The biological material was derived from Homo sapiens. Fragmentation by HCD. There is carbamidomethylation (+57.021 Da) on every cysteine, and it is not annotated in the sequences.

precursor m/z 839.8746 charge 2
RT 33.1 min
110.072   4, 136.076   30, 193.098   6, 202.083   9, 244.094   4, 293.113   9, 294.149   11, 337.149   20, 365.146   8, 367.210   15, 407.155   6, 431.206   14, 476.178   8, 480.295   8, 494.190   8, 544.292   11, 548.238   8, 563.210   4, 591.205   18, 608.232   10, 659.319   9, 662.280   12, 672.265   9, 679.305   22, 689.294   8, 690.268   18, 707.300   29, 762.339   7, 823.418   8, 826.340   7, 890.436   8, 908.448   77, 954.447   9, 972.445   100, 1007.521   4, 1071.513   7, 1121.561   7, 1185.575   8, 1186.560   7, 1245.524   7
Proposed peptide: SGGYENVPTDDIHM[+15.9949]K
ID confidence: almost certain
Alternatives: none
Modified residues: oxidation on M14
Elemental formula: C70H107N19O27S
Calculated monoisotopic mass: 1677.7305 Da
Share of listed intensity explained: 83%
Bond coverage: 9 of 14
Protein match: Procollagen-lysine,2-oxoglutarate 5-dioxygenase 2 (PLOD2, O00469)
Protein positions: 600-614
Protein's organism: Homo sapiens
Order taken from the database: S1-G3, P8-D10, M14-K15
Fragment ions:
110.072   4 "immonium H", 136.076   30 "immonium Y", 193.098   6 "?", 202.083   9 "b3", 244.094   4 "int. EN", 293.113   9 "int. YE", 294.149   11 "y2", 337.149   20 "a4", 365.146   8 "b4", 367.210   15 "y3-CH4SO", 407.155   6 "int. YEN", 431.206   14 "y3", 476.178   8 "b5-H2O", 480.295   8 "y4-CH4SO", 494.190   8 "b5", 544.292   11 "y4", 548.238   8 "?", 563.210   4 "?", 591.205   18 "b6-NH3", 608.232   10 "b6", 659.319   9 "y5", 662.280   12 "?", 672.265   9 "?", 679.305   22 "a7", 689.294   8 "b7-H2O", 690.268   18 "b7-NH3", 707.300   29 "b7", 762.339   7 "?", 823.418   8 "?", 826.340   7 "?", 890.436   8 "?", 908.448   77 "y8-CH4SO", 954.447   9 "?", 972.445   100 "y8", 1007.521   4 "y9-CH4SO", 1071.513   7 "y9", 1121.561   7 "y10-CH4SO", 1185.575   8 "?", 1186.560   7 "?", 1245.524   7 "?"